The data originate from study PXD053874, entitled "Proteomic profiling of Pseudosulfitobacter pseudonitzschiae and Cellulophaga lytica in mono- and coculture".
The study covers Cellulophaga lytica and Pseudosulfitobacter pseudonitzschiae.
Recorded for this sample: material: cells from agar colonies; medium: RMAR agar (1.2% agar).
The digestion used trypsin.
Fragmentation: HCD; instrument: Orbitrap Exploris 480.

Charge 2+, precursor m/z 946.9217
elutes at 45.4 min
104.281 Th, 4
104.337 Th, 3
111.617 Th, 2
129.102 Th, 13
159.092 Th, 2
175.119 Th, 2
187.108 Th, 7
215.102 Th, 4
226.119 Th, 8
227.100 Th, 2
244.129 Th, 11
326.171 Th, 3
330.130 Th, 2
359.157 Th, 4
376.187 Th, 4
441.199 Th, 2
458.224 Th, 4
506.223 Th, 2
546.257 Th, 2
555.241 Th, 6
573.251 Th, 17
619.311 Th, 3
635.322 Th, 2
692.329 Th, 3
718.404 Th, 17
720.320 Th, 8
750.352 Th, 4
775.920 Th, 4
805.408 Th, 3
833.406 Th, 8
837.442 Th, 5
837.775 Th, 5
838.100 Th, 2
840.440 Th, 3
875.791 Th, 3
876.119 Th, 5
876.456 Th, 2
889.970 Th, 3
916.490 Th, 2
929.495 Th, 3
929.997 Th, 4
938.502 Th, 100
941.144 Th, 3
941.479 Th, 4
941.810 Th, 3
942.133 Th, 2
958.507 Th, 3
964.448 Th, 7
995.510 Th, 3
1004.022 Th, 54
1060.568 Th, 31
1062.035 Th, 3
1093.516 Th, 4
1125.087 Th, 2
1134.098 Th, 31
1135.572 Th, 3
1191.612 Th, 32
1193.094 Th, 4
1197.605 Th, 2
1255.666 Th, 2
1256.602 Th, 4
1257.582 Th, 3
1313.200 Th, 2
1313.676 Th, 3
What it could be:
1. SAEWYYGPQEWFMAK, probability 60%
Neutral mass: 1891.829 Da
Peaks accounted for:
104.281 Th, 4 (?)
104.337 Th, 3 (?)
111.617 Th, 2 (?)
129.102 Th, 13 (y1-18)
159.092 Th, 2 (immonium W)
175.119 Th, 2 (?)
187.108 Th, 7 (?)
215.102 Th, 4 (?)
226.119 Th, 8 (?)
227.100 Th, 2 (?)
244.129 Th, 11 (?)
326.171 Th, 3 (?)
330.130 Th, 2 (?)
359.157 Th, 4 (?)
376.187 Th, 4 (?)
441.199 Th, 2 (?)
458.224 Th, 4 (?)
506.223 Th, 2 (?)
546.257 Th, 2 (?)
555.241 Th, 6 (?)
573.251 Th, 17 (?)
619.311 Th, 3 (?)
635.322 Th, 2 (?)
692.329 Th, 3 (?)
718.404 Th, 17 (?)
720.320 Th, 8 (?)
750.352 Th, 4 (?)
775.920 Th, 4 (?)
805.408 Th, 3 (?)
833.406 Th, 8 (?)
837.442 Th, 5 (?)
837.775 Th, 5 (?)
838.100 Th, 2 (?)
840.440 Th, 3 (?)
875.791 Th, 3 (?)
876.119 Th, 5 (?)
876.456 Th, 2 (?)
889.970 Th, 3 (?)
916.490 Th, 2 (?)
929.495 Th, 3 (?)
929.997 Th, 4 (?)
938.502 Th, 100 (?)
941.144 Th, 3 (?)
941.479 Th, 4 (?)
941.810 Th, 3 (?)
942.133 Th, 2 (?)
958.507 Th, 3 (?)
964.448 Th, 7 (?)
995.510 Th, 3 (?)
1004.022 Th, 54 (?)
1060.568 Th, 31 (?)
1062.035 Th, 3 (?)
1093.516 Th, 4 (y9)
1125.087 Th, 2 (?)
1134.098 Th, 31 (?)
1135.572 Th, 3 (?)
1191.612 Th, 32 (?)
1193.094 Th, 4 (?)
1197.605 Th, 2 (?)
1255.666 Th, 2 (?)
1256.602 Th, 4 (?)
1257.582 Th, 3 (?)
1313.200 Th, 2 (?)
1313.676 Th, 3 (?)